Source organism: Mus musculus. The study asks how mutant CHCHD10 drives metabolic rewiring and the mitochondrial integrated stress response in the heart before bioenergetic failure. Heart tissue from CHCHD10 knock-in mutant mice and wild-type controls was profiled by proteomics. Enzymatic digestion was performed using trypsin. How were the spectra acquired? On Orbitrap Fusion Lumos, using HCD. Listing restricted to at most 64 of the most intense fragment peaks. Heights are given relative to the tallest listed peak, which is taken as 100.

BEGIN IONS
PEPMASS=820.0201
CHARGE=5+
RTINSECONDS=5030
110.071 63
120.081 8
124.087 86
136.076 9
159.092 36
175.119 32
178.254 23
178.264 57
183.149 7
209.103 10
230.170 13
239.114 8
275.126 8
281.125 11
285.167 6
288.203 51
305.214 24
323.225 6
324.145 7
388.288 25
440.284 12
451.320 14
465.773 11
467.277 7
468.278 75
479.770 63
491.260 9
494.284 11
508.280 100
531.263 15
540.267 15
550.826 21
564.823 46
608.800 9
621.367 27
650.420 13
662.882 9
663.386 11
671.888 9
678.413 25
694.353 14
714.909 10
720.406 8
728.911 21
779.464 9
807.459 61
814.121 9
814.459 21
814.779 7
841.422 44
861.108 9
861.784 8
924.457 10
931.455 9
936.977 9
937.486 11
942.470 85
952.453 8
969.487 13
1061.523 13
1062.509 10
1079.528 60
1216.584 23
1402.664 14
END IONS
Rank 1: unassigned
Precursor neutral mass: 4095.064 Da